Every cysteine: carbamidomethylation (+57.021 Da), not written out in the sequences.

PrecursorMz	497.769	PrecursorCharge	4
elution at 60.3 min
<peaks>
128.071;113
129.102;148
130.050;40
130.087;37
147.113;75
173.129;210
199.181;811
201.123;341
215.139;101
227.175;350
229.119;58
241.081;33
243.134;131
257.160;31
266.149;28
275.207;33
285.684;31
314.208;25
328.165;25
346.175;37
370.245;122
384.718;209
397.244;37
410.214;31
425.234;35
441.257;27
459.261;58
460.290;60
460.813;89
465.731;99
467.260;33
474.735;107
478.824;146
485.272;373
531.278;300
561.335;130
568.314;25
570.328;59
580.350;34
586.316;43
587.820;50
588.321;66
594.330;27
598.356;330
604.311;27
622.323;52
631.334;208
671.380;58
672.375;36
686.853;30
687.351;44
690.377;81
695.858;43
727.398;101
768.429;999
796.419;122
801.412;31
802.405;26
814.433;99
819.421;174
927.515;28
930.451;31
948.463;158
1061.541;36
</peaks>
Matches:
1) DLKGALESLIEEETGQKK (0.99)
Calculated mass: 1987.0474 Da; Share of listed intensity explained: 67%; Backbone bonds with an ion: 13 of 17; Species: Homo sapiens
Peaks accounted for: [(199.181, "int LI-CO"), (485.272, "b5"), (227.175, "int LI"), (201.123, "a2"), (598.356, "b6"), (531.278, "y9^2+"), (631.334, "y11^2+"), (819.421, "y7"), (948.463, "y8"), (129.102, "y1-H2O"), (243.134, "int LE"), (561.335, "y5"), (370.245, "int LKGA"), (796.419, "b8-H2O"), (474.735, "y8^2+"), (215.139, "int LE-CO"), (727.398, "b7"), (465.731, "y8-H2O^2+"), (814.433, "b8"), (690.377, "y6"), (147.113, "y1"), (588.321, "y10^2+ 13C"), (460.290, "y4"), (229.119, "b2"), (587.820, "y10^2+"), (687.351, "y12-H2O^2+ 13C"), (695.858, "y12^2+"), (130.087, "y1-NH3"), (1061.541, "y9"), (580.350, "b6-H2O"), (275.207, "y2"), (467.260, "b5-H2O"), (930.451, "y8-H2O"), (257.160, "int QK"), (801.412, "y7-H2O"), (410.214, "y7^2+"), (686.853, "y12-H2O^2+"), (927.515, "b9"), (314.208, "int SLI")]

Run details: Taxon: Homo sapiens. Protease for the digest: trypsin. Ions fragmented via HCD.